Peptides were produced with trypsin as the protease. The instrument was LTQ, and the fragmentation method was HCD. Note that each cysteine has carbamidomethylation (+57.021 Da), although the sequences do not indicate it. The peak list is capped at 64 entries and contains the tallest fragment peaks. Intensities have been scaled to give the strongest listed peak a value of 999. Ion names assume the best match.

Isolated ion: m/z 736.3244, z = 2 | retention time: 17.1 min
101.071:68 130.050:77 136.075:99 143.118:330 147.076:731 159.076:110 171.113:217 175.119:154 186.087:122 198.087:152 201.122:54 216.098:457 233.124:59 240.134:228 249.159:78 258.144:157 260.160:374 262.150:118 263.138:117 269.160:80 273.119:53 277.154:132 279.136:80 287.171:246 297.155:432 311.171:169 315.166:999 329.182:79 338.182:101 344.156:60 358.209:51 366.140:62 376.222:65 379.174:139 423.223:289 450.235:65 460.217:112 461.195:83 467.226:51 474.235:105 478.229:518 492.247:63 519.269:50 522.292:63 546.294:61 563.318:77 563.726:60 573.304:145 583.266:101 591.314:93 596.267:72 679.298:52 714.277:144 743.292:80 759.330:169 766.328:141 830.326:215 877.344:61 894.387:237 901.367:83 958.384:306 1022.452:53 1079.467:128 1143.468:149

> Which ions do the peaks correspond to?
175.119 [y1 +R], 379.174 [y3 +GM[Oxidation]], 583.266 [y5 +GF], 743.292 [y6 +C], 830.326 [y7 +S], 901.367 [y8 +A], 958.384 [y9 +G], 1143.468 [y11 +GQ], 171.113 [b2 +GI], 258.144 [b3 +S], 329.182 [b4 +A], 519.269 [y5-CH4SO], 679.298 [y6-CH4SO], 766.328 [y7-CH4SO], 894.387 [y9-CH4SO], 1022.452 [y10-CH4SO], 1079.467 [y11-CH4SO], 563.726 [y11-NH3(2+)], 240.134 [b3-H2O], 311.171 [b4-H2O], 143.118 [a2], 198.087 [int SAG-H2O], 216.098 [int SAG], 344.156 [int SAGQ], 101.071 [imm. Q]

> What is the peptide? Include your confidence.
GISAGQGASCGFGM[Oxidation]R (very high)